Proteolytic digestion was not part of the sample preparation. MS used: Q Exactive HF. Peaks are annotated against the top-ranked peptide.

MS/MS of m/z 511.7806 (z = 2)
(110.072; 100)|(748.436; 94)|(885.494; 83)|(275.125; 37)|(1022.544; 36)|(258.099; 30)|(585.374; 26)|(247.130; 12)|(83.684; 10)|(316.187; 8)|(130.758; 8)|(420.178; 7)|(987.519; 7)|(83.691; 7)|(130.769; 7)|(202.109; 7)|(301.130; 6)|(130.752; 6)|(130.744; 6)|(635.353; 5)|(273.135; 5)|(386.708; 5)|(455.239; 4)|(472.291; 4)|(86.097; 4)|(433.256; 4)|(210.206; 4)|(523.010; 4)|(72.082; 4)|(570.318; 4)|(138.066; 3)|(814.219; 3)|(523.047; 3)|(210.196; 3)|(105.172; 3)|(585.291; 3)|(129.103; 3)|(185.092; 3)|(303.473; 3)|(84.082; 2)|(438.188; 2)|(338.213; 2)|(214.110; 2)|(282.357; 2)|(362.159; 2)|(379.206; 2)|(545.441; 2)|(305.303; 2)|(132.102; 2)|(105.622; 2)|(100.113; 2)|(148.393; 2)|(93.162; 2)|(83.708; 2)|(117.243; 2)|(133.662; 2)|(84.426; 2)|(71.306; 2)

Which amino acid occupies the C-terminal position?
L/I, that is, leucine or isoleucine.

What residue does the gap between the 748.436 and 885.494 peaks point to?
They sit 137.058 apart, and that matches histidine (H) (residue mass 137.059).

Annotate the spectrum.
132.102 = y1 +L, 316.187 = y3 +PS, 472.291 = y4 +R, 585.374 = y5 +L, 748.436 = y6 +Y, 885.494 = y7 +H, 275.125 = b2 +HH, 438.188 = b3 +Y, 420.178 = b3-H2O, 247.130 = a2, 185.092 = int(PS), 273.135 = int(HY-CO), 301.130 = int(HY), 433.256 = int(YLR), 570.318 = int(HYLR), 86.097 = immonium L/I, 110.072 = immonium H

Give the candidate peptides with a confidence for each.
HHYLRPSL (prob. 99%)

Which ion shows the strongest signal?
m/z 110.072 = immonium H; the immonium ion of histidine.

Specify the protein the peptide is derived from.
X-ray repair cross-complementing protein 6 (XRCC6, P12956), residues 359 to 366.

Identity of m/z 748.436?
m/z 748.436 = y6; the last 6 residues (YLRPSL), charge 1+.

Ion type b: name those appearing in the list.
b2 and b3.